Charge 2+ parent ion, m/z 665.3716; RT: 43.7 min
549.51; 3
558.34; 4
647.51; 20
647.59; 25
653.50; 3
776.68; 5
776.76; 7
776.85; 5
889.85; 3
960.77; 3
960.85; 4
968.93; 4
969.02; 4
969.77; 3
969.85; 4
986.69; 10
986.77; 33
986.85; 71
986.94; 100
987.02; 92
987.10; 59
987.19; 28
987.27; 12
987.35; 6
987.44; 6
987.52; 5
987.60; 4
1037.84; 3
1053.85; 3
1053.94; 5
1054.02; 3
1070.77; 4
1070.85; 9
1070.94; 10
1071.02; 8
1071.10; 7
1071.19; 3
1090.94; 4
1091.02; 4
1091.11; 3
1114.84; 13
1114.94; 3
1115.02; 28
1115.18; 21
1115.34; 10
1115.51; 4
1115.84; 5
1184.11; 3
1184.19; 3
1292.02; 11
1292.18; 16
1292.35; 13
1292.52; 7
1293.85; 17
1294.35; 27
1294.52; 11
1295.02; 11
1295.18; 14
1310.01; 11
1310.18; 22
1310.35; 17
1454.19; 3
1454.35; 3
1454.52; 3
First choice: NTKPITSVNDLK, probability 0.90
Chemical formula: C57H100N16O20
Error: -1.0 ppm
Explained intensity: 18%
Backbone bonds with an ion: 5 of 11
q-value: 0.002
Neutral mass: 1328.729 Da
Order taken from the database: N1-T2, T6-D10, L11-K12
Peak assignments:
549.51; 3 "none"
558.34; 4 "none"
647.51; 20 "none"
647.59; 25 "none"
653.50; 3 "none"
776.68; 5 "none"
776.76; 7 "y7"
776.85; 5 "none"
889.85; 3 "y8"
960.77; 3 "none"
960.85; 4 "none"
968.93; 4 "y9-H2O"
969.02; 4 "none"
969.77; 3 "none"
969.85; 4 "none"
986.69; 10 "none"
986.77; 33 "none"
986.85; 71 "none"
986.94; 100 "y9"
987.02; 92 "none"
987.10; 59 "none"
987.19; 28 "none"
987.27; 12 "none"
987.35; 6 "none"
987.44; 6 "none"
987.52; 5 "none"
987.60; 4 "none"
1037.84; 3 "none"
1053.85; 3 "b10-NH3"
1053.94; 5 "none"
1054.02; 3 "none"
1070.77; 4 "none"
1070.85; 9 "none"
1070.94; 10 "b10"
1071.02; 8 "none"
1071.10; 7 "none"
1071.19; 3 "none"
1090.94; 4 "none"
1091.02; 4 "none"
1091.11; 3 "none"
1114.84; 13 "none"
1114.94; 3 "none"
1115.02; 28 "y10"
1115.18; 21 "none"
1115.34; 10 "none"
1115.51; 4 "none"
1115.84; 5 "none"
1184.11; 3 "none"
1184.19; 3 "none"
1292.02; 11 "none"
1292.18; 16 "none"
1292.35; 13 "none"
1292.52; 7 "none"
1293.85; 17 "none"
1294.35; 27 "none"
1294.52; 11 "none"
1295.02; 11 "none"
1295.18; 14 "none"
1310.01; 11 "none"
1310.18; 22 "none"
1310.35; 17 "none"
1454.19; 3 "none"
1454.35; 3 "none"
1454.52; 3 "none"

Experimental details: Species in the dataset: Mycoplasmoides genitalium G37 and Mycoplasma mycoides subsp. capri str. GM12. Sample conditions: strain: JCVI-Syn3A; material: membrane-enriched cell fraction; genotype: synthetic minimal genome; medium: SP4 medium with 3 mg/mL maltose; time: stationary phase; extract: trypsin/Lys-C digest, C18 cleanup. Protein cleavage by trypsin. Instrument of acquisition: LTQ Orbitrap Velos Pro. Expect fragment mass errors of up to 0.5 m/z.